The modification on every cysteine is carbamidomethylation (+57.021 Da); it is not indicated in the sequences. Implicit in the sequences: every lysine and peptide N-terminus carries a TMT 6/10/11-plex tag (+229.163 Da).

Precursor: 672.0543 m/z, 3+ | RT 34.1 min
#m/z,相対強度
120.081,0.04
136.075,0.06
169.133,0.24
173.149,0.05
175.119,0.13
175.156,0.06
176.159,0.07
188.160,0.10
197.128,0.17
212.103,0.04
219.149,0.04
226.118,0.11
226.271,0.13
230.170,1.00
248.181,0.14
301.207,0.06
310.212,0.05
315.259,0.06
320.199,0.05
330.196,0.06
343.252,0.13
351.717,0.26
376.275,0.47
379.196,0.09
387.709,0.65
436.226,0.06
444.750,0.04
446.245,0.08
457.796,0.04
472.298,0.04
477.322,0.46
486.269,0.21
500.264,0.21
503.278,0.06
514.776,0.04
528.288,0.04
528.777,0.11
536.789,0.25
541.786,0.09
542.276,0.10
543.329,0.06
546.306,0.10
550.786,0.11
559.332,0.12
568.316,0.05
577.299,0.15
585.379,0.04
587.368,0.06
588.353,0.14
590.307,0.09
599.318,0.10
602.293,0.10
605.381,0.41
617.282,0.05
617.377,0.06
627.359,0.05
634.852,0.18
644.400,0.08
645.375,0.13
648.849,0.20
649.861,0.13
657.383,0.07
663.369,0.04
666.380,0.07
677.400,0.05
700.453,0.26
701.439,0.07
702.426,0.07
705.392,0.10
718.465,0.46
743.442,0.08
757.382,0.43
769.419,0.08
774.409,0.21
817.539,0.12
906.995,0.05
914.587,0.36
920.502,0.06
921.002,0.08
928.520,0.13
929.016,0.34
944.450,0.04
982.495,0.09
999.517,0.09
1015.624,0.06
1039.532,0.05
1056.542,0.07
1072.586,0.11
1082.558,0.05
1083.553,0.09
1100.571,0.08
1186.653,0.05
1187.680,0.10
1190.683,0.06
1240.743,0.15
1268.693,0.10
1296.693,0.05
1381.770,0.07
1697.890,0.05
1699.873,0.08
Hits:
#1 ICRDPQTPVLQTK [near certain]
Mods: only the fixed ones
Bond coverage: 11 of 12
Protein match: Targeting protein for Xklp2 (TPX2, Q9ULW0)
Measured neutral mass: 2013.141 Da
Ion assignments:
int(PV-CO)	169.133
int(PV)	197.128
int(PQ)	226.118
intact tag	230.170
int(PVL)	310.212
a_1+	315.259
b_3++	330.196
b_1+	343.252
y_1+	376.275
b_4-NH3++	379.196
b_4++	387.709
y_6++	457.796
y_2+	477.322
b_6++	500.264
b_2+	503.278
b_7-H2O++	541.786
b_7-NH3++	542.276
b_7++	550.786
y_3-H2O+	587.368
y_3-NH3+	588.353
b_8-H2O++	590.307
b_8++	599.318
y_3+	605.381
b_9++	648.849
precursor-NH3+++	666.380
y_4-H2O+	700.453
y_4-NH3+	701.439
b_10++	705.392
y_4+	718.465
b_4-NH3+	757.382
b_11++	769.419
b_4+	774.409
y_5+	817.539
y_6+	914.587
b_6-NH3+	982.495
b_6+	999.517
y_7+	1015.624
b_7-H2O+	1082.558
b_7-NH3+	1083.553
b_7+	1100.571
y_9+	1240.743
a_9+	1268.693
b_9+	1296.693

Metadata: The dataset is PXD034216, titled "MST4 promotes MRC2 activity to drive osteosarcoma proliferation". Sampled organism(s): Homo sapiens. The sample: strain: SaOS-2; material: osteosarcoma cells; tmt mix: MST4 overexpression and empty vector control, three replicates each. Digestion protease: trypsin. Fragmentation: HCD; instrument: Orbitrap Fusion.